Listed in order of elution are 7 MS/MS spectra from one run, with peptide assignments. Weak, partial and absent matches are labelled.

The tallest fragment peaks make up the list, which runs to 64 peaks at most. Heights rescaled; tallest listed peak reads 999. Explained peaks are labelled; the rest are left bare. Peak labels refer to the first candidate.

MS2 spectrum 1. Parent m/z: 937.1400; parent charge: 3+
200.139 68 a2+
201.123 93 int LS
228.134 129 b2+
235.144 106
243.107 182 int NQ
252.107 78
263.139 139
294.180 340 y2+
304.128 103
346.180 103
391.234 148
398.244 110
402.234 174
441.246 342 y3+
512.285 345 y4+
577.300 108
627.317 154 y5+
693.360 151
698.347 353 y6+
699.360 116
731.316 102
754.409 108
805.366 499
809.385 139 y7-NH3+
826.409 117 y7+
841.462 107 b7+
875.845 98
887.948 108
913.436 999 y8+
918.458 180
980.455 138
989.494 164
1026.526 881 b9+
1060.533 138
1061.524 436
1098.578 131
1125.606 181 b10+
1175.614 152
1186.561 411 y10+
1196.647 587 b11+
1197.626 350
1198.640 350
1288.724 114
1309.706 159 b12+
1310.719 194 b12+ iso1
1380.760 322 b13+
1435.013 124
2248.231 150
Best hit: LNLYLHSGQVALANQC(cam)LSQADAFFK as its M+1 isotope (70%); or LNLYLHSGQVALAN(deam)QC(cam)LSQADAFFK (10%); or LNLYLHSGQVALANQ(deam)C(cam)LSQADAFFK (10%)

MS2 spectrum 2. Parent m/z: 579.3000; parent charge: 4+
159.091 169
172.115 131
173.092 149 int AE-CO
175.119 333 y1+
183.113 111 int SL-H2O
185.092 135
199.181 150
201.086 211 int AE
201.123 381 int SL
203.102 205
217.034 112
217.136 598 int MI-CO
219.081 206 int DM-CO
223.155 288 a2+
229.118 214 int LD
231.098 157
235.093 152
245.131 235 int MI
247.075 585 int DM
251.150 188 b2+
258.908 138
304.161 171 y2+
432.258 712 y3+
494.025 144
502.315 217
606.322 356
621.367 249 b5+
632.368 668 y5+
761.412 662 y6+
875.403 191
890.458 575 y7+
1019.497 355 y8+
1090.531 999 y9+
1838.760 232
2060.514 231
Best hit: HIKELLDMMIAEEESLKER (99%)

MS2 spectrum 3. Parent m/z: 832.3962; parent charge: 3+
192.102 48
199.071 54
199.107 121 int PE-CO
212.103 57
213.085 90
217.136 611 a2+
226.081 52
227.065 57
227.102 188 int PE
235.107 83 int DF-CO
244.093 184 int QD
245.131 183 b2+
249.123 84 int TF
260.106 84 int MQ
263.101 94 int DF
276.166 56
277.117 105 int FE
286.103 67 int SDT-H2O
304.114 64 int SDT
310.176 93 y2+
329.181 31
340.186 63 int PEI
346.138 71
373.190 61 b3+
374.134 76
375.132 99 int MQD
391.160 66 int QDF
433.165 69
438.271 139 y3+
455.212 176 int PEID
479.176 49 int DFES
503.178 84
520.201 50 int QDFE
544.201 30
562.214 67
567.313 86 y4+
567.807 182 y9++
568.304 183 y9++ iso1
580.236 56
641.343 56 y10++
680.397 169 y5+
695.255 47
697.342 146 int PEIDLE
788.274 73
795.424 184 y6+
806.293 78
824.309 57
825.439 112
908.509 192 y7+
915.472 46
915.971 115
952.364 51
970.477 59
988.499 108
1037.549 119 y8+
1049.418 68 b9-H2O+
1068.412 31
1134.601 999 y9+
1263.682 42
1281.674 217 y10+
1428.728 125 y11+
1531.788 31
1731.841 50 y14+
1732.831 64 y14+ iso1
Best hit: IMQDFESDTFFPEIDLEKYK (99%)

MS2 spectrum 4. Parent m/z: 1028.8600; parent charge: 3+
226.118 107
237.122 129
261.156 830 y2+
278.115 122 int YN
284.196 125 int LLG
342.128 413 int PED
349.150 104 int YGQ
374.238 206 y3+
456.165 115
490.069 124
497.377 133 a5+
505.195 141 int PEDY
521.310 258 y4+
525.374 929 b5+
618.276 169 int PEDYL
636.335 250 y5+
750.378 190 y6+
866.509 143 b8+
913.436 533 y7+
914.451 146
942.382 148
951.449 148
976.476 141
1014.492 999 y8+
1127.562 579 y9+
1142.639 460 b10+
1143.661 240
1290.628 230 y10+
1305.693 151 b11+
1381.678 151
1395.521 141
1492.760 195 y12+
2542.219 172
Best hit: KLLGLPEDYLYGQTTTYLTYNDFINK as its M+1 isotope (90%)

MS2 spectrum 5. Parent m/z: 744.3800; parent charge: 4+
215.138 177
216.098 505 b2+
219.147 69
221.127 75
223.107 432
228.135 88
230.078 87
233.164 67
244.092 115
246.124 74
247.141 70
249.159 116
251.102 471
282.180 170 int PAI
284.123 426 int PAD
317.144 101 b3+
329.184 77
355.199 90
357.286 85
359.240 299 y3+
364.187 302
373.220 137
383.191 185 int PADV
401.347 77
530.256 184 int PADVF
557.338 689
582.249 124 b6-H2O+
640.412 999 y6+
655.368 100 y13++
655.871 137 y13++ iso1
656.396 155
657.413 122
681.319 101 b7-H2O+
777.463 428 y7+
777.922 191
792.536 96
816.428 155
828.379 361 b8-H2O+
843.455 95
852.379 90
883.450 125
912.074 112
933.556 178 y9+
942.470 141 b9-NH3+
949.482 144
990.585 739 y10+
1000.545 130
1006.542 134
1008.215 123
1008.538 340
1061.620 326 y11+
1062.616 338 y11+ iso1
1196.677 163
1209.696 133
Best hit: TNTPADVFIVFTDN(deam)ETFAGGVHPAIALR (75%); or TNTPADVFIVFTDNETFAGGVHPAIALR as its M+1 isotope (15%)

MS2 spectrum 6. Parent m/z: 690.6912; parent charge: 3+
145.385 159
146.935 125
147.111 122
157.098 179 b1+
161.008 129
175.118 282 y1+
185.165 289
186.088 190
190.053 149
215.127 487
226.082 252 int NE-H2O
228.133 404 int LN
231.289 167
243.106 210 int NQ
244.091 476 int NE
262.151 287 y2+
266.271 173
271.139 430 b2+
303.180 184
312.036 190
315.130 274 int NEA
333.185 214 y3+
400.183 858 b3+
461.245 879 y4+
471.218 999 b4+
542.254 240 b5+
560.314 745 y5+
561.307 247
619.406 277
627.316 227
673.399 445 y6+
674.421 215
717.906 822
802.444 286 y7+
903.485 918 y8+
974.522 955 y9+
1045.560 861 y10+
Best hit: (carb)-LNEAAAGLNQAATELVQASR (99%)

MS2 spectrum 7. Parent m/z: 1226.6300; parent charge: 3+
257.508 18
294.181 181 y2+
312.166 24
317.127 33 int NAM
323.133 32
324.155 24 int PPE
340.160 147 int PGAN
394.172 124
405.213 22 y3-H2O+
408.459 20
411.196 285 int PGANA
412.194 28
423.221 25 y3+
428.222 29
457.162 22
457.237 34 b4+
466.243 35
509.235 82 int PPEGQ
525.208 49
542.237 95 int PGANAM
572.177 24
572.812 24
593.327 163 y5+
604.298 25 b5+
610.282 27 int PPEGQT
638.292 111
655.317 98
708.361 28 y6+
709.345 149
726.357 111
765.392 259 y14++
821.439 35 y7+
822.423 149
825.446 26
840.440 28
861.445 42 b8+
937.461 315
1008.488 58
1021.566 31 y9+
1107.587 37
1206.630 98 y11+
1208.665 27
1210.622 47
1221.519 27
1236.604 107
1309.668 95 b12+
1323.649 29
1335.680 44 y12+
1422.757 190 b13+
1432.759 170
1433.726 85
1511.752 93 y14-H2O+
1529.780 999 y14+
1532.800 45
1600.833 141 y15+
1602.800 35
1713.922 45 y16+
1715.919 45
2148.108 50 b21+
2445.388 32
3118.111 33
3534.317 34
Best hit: VNKDFGSIFSTLLPGANAMLAPPEGQTVLDGLEFK as its M+1 isotope (55%); or VNKDFGSIFSTLLPGAN(deam)AMLAPPEGQTVLDGLEFK (35%)

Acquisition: Sample origin: Homo sapiens. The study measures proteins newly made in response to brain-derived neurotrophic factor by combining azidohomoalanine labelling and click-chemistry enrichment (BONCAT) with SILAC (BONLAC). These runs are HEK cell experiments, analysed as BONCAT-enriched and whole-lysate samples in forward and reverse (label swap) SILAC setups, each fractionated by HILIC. Sample details: material: cultured cells; fraction: HILIC fraction 10. Cleaved with trypsin. How were the ions fragmented? By HCD.